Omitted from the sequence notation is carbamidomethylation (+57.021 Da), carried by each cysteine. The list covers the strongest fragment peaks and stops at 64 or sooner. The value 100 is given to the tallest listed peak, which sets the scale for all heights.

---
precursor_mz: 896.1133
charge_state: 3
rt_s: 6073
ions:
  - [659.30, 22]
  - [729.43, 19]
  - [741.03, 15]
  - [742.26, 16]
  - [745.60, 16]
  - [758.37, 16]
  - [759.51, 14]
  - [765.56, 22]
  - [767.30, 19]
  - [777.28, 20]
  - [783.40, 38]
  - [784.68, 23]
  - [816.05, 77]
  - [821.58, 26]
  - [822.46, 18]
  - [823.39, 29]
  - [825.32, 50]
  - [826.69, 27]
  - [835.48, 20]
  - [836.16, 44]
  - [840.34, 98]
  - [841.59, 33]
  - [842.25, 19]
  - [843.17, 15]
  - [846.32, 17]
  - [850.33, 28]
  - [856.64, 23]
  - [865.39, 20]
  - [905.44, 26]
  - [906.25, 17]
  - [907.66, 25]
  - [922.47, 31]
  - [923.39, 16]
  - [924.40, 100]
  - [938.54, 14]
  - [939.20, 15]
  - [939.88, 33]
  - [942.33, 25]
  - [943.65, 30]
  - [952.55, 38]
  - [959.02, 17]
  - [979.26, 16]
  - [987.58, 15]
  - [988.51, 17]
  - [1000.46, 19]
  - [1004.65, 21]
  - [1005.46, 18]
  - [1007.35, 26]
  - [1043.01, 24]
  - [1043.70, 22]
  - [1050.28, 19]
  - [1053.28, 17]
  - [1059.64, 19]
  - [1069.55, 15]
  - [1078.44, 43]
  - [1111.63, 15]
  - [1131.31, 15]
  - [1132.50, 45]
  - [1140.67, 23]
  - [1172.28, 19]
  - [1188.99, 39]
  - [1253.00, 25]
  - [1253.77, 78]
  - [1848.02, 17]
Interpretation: DAVFVASSKPSDLTTEVVGPDFNKY
Confidence: 99%
PTMs: none | Monoisotopic mass: 2685.3174 Da | Mass error: +0.3 ppm | Share of listed intensity explained: 49% | Cleavages seen: 12 of 24 | Source protein: Probable deoxyhypusine synthase (SPBC1271.04c, O94337) | Position in protein: 8-32 | Species: Schizosaccharomyces pombe | Precursor neutral mass: 2685.318 Da | Order not fixed by the main ion series: D1-V5, P10-D12, T14-E16, P20-F22
Peak identities: 659.30 -> b13++ | 742.26 -> y13++ | 777.28 -> b8 | 783.40 -> y6 | 816.05 -> b16-H2O++ | 823.39 -> y7-NH3 | 825.32 -> b16++ | 836.16 -> b24+++ | 840.34 -> y7 | 865.39 -> b17-H2O++ | 905.44 -> b9 | 906.25 -> b9 M+1 | 922.47 -> y8-NH3 | 923.39 -> y8-NH3 M+1 | 924.40 -> b18++ | 943.65 -> b19-H2O++ | 952.55 -> b19++ | 1043.01 -> y19++ | 1078.44 -> y20++ | 1132.50 -> b22++ | 1188.99 -> b23++ | 1253.00 -> b24++

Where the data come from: In terms of species, the sample is from Schizosaccharomyces pombe OY26. enzyme=Asp-N. Acquired on LTQ Orbitrap Elite with CID. Fragment tolerance: 0.5 m/z.